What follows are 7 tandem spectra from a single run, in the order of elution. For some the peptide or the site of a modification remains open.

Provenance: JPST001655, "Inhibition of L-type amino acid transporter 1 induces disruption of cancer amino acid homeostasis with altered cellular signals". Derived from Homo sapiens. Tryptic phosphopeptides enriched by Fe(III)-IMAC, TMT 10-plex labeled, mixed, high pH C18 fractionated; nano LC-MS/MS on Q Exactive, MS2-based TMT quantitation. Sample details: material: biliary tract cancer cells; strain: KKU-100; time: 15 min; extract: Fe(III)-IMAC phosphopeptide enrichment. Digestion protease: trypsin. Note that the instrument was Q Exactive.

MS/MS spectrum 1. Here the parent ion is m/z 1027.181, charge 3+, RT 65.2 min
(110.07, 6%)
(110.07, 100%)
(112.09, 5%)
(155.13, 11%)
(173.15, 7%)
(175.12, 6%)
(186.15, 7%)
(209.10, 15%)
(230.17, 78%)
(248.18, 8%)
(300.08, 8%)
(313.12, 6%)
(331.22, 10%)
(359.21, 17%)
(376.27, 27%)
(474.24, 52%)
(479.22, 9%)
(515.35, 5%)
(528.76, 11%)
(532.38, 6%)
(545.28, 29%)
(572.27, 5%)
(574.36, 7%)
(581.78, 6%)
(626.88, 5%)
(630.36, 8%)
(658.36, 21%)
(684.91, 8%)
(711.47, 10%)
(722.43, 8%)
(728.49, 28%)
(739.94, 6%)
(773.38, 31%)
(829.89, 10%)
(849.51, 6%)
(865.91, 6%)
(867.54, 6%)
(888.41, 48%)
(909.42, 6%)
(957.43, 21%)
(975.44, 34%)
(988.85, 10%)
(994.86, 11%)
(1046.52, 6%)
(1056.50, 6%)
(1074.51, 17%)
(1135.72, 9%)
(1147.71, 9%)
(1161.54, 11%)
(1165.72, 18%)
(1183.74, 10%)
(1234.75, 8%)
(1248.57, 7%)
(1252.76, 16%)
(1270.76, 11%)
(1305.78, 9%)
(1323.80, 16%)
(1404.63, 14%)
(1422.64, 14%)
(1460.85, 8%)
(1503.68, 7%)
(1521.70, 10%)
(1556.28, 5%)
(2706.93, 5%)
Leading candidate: [TMT6plex]-EDALDDSVSSSSVHAS[Phospho]PLASSPVRK[TMT6plex]
Posterior probability: 0.80
Competing matches: [TMT6plex]-EDALDDSVSSSSVHASPLASS[Phospho]PVRK[TMT6plex], 0.15
Ion assignments, taking the likeliest candidate: [(110.07, "imm. H"), (230.17, "cleaved tag"), (474.24, "b2"), (888.41, "b6"), (975.44, "b7"), (773.38, "b5"), (545.28, "b3"), (728.49, "y4"), (376.27, "y1"), (957.43, "b7-H2O"), (658.36, "b4"), (1165.72, "y9-H2O"), (359.21, "b1"), (1074.51, "b8"), (1252.76, "y10-H3PO4"), (1323.80, "y11-H3PO4"), (209.10, "internal HA"), (1404.63, "b12-H2O"), (1422.64, "b12"), (1161.54, "b9"), (1521.70, "b13"), (711.47, "y4-NH3"), (829.89, "b14^2+"), (331.22, "a1"), (1183.74, "y9"), (630.36, "a4"), (1460.85, "y12-H3PO4"), (1248.57, "b10"), (1056.50, "b8-H2O"), (1046.52, "a8"), (532.38, "y2"), (515.35, "y2-NH3"), (626.88, "y10-H3PO4^2+"), (112.09, "imm. R-NH3")]

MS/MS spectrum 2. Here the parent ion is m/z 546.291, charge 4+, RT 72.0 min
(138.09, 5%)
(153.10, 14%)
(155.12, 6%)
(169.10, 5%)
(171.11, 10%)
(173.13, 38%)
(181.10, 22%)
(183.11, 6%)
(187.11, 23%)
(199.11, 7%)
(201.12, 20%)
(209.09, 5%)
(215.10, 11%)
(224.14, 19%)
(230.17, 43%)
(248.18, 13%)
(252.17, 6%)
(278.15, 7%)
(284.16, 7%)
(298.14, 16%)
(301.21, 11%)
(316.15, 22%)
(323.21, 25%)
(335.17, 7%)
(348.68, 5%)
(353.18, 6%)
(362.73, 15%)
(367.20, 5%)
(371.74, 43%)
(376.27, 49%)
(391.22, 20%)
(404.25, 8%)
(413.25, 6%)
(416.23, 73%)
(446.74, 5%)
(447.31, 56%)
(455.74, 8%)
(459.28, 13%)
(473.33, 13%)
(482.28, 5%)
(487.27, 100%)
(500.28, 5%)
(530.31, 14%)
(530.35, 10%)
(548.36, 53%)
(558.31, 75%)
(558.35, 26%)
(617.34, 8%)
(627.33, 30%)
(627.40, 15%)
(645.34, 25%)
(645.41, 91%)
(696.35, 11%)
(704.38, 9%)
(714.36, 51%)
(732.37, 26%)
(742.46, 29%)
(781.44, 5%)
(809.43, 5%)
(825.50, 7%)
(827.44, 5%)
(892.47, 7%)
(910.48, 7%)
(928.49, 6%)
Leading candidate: [TMT6plex]-ADAASSLTVDVT[Phospho]PPTAK[TMT6plex]
Posterior probability: 0.90
Competing matches: [TMT6plex]-ADAASSLT[Phospho]VDVTPPTAK[TMT6plex], 0.05
Ion assignments, taking the likeliest candidate: [(487.27, "b3"), (645.41, "y4"), (558.31, "b4"), (416.23, "b2"), (447.31, "y2"), (548.36, "y3"), (714.36, "b6-H2O"), (376.27, "y1"), (230.17, "cleaved tag"), (371.74, "y5^2+"), (173.13, "internal SL-CO"), (627.33, "b5-H2O"), (742.46, "y5"), (732.37, "b6"), (645.34, "b5"), (323.21, "y4^2+"), (187.11, "internal VD-CO"), (316.15, "internal TVD"), (181.10, "internal PT-H2O"), (201.12, "internal SL"), (298.14, "internal TVD-H2O"), (627.40, "y4-H2O"), (362.73, "y5-H2O^2+"), (530.31, "a4"), (459.28, "a3"), (301.21, "b1"), (215.10, "internal VD"), (171.11, "internal PT-CO"), (530.35, "y3-H2O"), (704.38, "a6"), (617.34, "a5"), (199.11, "internal PT"), (825.50, "y6-H3PO4"), (413.25, "y6-H3PO4^2+"), (183.11, "internal SL-H2O"), (928.49, "b8-H2O"), (367.20, "internal PPTA"), (827.44, "b7-H2O")]

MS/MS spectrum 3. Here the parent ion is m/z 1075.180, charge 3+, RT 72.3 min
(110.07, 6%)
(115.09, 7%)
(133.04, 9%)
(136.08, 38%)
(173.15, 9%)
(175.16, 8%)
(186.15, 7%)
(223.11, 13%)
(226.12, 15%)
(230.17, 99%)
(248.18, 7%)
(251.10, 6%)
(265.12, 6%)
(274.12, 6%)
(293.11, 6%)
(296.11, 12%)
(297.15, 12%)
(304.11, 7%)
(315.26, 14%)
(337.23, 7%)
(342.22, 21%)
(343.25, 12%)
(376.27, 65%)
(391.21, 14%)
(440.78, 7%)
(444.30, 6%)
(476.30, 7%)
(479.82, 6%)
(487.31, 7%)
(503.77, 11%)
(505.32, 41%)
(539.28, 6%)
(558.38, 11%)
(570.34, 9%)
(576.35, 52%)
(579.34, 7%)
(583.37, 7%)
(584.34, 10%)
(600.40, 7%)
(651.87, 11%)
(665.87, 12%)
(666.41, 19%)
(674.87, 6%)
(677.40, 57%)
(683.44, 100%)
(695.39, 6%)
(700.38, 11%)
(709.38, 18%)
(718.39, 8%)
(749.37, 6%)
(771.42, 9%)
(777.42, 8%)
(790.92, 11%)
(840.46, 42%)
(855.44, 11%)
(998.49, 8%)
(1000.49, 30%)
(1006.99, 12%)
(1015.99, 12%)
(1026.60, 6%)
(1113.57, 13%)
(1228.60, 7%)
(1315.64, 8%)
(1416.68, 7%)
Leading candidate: [TMT6plex]-ITRT[Phospho]PQASTYSYETSDLC[Carbamidomethyl]YTAEK[TMT6plex]
Posterior probability: 0.99
Competing matches: nothing close
Ion assignments: [(683.44, "b4-H3PO4"), (230.17, "cleaved tag"), (376.27, "y1"), (677.40, "y4"), (576.35, "y3"), (840.46, "y5"), (505.32, "y2"), (136.08, "imm. Y"), (1000.49, "y6"), (342.22, "b4-H3PO4^2+"), (709.38, "b11-H3PO4^2+"), (226.12, "internal PQ"), (391.21, "b4^2+"), (315.26, "a1"), (1113.57, "y7"), (223.11, "internal YS-CO"), (343.25, "b1"), (1006.99, "b16-H3PO4^2+"), (297.15, "internal PQA"), (665.87, "b10-H3PO4^2+"), (855.44, "b13-H3PO4^2+"), (790.92, "b12-H3PO4^2+"), (503.77, "b6^2+"), (584.34, "b9-H3PO4^2+"), (133.04, "imm. C(cam)"), (1315.64, "y9"), (487.31, "y2-H2O"), (1416.68, "y10"), (600.40, "b3"), (1228.60, "y8"), (304.11, "internal TSD"), (583.37, "b3-NH3"), (539.28, "b7^2+"), (749.37, "b11-H2O^2+"), (444.30, "b2"), (293.11, "internal YE"), (251.10, "internal YS"), (274.12, "internal LC[Carbamidomethyl]"), (265.12, "internal TY")]

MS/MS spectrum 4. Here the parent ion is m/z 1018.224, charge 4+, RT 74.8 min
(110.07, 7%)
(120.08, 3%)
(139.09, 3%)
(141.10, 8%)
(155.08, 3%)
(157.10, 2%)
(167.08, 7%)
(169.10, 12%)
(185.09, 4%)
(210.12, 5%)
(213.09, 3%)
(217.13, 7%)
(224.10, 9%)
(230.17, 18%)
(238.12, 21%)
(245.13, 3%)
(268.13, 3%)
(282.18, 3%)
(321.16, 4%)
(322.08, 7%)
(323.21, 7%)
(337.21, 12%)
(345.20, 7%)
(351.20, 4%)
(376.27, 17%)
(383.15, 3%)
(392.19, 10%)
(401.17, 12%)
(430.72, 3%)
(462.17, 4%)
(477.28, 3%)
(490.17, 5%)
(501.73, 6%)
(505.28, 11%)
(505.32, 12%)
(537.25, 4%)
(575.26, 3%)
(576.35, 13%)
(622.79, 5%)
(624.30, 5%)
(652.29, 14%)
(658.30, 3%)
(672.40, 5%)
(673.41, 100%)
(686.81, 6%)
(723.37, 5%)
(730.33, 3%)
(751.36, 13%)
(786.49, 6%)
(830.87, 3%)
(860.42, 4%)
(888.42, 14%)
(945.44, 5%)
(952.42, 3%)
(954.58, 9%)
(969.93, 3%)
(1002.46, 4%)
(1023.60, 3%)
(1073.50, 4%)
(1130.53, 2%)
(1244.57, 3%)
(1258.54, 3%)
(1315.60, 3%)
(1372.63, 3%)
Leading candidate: [TMT6plex]-DFC[Carbamidomethyl]VHGGAGGGAGSSGGSSSQTPSTDPFPGS[Phospho]PAIPAEK[TMT6plex]
Posterior probability: 0.55
Competing matches: [TMT6plex]-DFC[Carbamidomethyl]VHGGAGGGAGSSGGSSSQT[Phospho]PSTDPFPGSPAIPAEK[TMT6plex], 0.10; [TMT6plex]-DFC[Carbamidomethyl]VHGGAGGGAGSSGGS[Phospho]SSQTPSTDPFPGSPAIPAEK[TMT6plex], 0.05; [TMT6plex]-DFC[Carbamidomethyl]VHGGAGGGAGSSGGSSS[Phospho]QTPSTDPFPGSPAIPAEK[TMT6plex], 0.05
Ion assignments, taking the likeliest candidate: [(673.41, "y4"), (230.17, "cleaved tag"), (376.27, "y1"), (652.29, "b3"), (888.42, "b5"), (751.36, "b4"), (576.35, "y3"), (505.32, "y2"), (337.21, "y4^2+"), (401.17, "internal PSTD"), (169.10, "internal PA"), (954.58, "y7"), (141.10, "internal PA-CO"), (217.13, "internal PF-CO"), (322.08, "internal PGS[Phospho]"), (345.20, "b1"), (110.07, "imm. H"), (167.08, "internal PS-H2O"), (501.73, "b7^2+"), (786.49, "y5"), (686.81, "b13^2+"), (945.44, "b6"), (490.17, "internal PGS[Phospho]PA"), (723.37, "a4"), (622.79, "b11^2+"), (624.30, "a3"), (860.42, "a5"), (185.09, "internal PS"), (1002.46, "b7"), (537.25, "b8^2+"), (1073.50, "b8"), (830.87, "b17^2+"), (658.30, "b12^2+"), (730.33, "b14^2+"), (952.42, "b20-H2O^2+"), (1244.57, "b11"), (120.08, "imm. F"), (213.09, "internal DP"), (1023.60, "y8-H3PO4"), (155.08, "internal PG"), (1315.60, "b12"), (282.18, "internal PAI"), (245.13, "internal PF"), (1372.63, "b13"), (157.10, "internal PS-CO"), (1130.53, "b9")]

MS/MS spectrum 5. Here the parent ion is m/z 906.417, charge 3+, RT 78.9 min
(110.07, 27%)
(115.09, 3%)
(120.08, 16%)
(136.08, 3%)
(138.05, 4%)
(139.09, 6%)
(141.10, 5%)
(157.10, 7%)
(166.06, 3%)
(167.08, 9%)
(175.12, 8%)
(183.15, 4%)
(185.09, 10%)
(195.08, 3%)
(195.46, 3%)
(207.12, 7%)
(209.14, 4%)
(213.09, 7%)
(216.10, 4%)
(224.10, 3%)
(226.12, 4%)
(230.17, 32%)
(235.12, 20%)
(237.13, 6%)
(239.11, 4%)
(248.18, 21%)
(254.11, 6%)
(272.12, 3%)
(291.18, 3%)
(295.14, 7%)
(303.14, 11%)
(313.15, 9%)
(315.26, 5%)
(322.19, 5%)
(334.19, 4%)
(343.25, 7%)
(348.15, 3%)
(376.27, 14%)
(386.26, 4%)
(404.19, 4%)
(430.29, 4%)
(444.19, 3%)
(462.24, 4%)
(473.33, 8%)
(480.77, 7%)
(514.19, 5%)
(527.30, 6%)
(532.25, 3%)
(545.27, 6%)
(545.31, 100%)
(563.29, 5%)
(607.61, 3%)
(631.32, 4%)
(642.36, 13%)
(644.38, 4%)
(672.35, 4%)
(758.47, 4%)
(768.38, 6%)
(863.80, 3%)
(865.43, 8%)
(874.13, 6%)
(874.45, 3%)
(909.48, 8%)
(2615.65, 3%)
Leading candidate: [TMT6plex]-LSDPPTS[Phospho]PSSPSQMMPHVQTHF
Posterior probability: 0.50
Competing matches: [TMT6plex]-LSDPPTSPSS[Phospho]PSQMMPHVQTHF, 0.20; [TMT6plex]-LSDPPT[Phospho]SPSSPSQMMPHVQTHF, 0.10; [TMT6plex]-LSDPPTSPSSPS[Phospho]QMMPHVQTHF, 0.05
Ion assignments, taking the likeliest candidate: [(545.31, "b3"), (230.17, "cleaved tag"), (110.07, "imm. H"), (235.12, "internal PH"), (120.08, "imm. F"), (642.36, "b4"), (303.14, "y2"), (185.09, "internal PS"), (313.15, "internal PSQ"), (167.08, "internal PS-H2O"), (865.43, "y7"), (909.48, "b7-H3PO4"), (213.09, "internal DP"), (207.12, "internal PH-CO"), (157.10, "internal PS-CO"), (295.14, "internal PSQ-H2O"), (343.25, "b1"), (237.13, "internal HV"), (254.11, "internal PSS-H2O"), (768.38, "y6"), (527.30, "b3-H2O"), (315.26, "a1"), (563.29, "internal PHVQT"), (631.32, "y5"), (334.19, "internal PHV"), (216.10, "internal SQ"), (462.24, "internal PHVQ"), (239.11, "internal TH"), (430.29, "b2"), (404.19, "y3"), (209.14, "internal HV-CO"), (272.12, "internal PSS"), (532.25, "y4"), (444.19, "internal PSQM")]

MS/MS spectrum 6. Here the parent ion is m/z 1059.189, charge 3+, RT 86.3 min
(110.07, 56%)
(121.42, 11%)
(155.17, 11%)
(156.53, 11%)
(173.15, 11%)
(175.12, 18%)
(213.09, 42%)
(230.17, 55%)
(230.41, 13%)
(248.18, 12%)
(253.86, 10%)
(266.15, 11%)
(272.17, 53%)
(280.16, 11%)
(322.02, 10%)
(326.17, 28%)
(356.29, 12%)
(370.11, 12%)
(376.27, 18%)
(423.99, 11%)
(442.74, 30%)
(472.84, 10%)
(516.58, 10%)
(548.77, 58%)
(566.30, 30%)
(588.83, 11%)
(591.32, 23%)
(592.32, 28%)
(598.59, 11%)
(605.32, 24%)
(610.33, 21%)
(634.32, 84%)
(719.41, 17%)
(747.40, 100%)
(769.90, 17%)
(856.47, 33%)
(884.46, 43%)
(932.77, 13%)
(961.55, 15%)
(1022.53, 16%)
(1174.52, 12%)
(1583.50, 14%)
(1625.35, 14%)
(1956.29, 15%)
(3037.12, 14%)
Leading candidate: [TMT6plex]-SSTELHPDLLTDC[Carbamidomethyl]LTVQSLQPATS[Phospho]PR
Posterior probability: 0.80
Competing matches: [TMT6plex]-SSTELHPDLLTDC[Carbamidomethyl]LTVQSLQPAT[Phospho]SPR, 0.10
Ion assignments, taking the likeliest candidate: [(747.40, "b5"), (634.32, "b4"), (548.77, "b8^2+"), (110.07, "imm. H"), (230.17, "cleaved tag"), (272.17, "y2"), (884.46, "b6"), (213.09, "internal PD"), (856.47, "a6"), (442.74, "b6^2+"), (326.17, "internal PDL"), (605.32, "b9^2+"), (610.33, "y6-H3PO4"), (175.12, "y1"), (769.90, "b12^2+"), (719.41, "a5")]

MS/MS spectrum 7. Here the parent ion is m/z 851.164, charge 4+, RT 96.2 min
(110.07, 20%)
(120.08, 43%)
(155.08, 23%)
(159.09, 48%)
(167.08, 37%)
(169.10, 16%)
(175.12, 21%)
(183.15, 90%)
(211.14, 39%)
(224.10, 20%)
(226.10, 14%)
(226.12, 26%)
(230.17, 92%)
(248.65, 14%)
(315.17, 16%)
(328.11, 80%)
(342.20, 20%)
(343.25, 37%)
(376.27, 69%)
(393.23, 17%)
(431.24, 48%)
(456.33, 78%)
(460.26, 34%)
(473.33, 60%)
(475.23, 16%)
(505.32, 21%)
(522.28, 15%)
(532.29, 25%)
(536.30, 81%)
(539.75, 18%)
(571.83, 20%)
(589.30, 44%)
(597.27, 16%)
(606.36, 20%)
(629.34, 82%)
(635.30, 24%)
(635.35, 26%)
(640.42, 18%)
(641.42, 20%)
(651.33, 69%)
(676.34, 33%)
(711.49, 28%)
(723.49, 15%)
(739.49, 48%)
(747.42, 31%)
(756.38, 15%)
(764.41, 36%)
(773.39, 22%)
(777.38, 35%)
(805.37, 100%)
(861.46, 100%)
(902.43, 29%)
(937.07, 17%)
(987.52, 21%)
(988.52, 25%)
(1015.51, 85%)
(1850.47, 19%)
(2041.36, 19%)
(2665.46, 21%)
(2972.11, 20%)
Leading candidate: [TMT6plex]-TEESEPLPSC[Carbamidomethyl]PGS[Phospho]PPLPDDLLPLDC[Carbamidomethyl]K[TMT6plex]
Posterior probability: 0.60
Competing matches: [TMT6plex]-TEESEPLPS[Phospho]C[Carbamidomethyl]PGSPPLPDDLLPLDC[Carbamidomethyl]K[TMT6plex], 0.30
Ion assignments, taking the likeliest candidate: [(861.46, "y5"), (805.37, "b5"), (230.17, "cleaved tag"), (1015.51, "b7"), (536.30, "y2"), (328.11, "internal PDD"), (651.33, "y3"), (376.27, "y1"), (431.24, "y5^2+"), (589.30, "b3"), (764.41, "y4"), (777.38, "a5"), (460.26, "b2"), (676.34, "b4"), (902.43, "b6"), (988.52, "a7 M+1"), (635.30, "internal PPLPDD"), (987.52, "a7"), (342.20, "internal DLL")]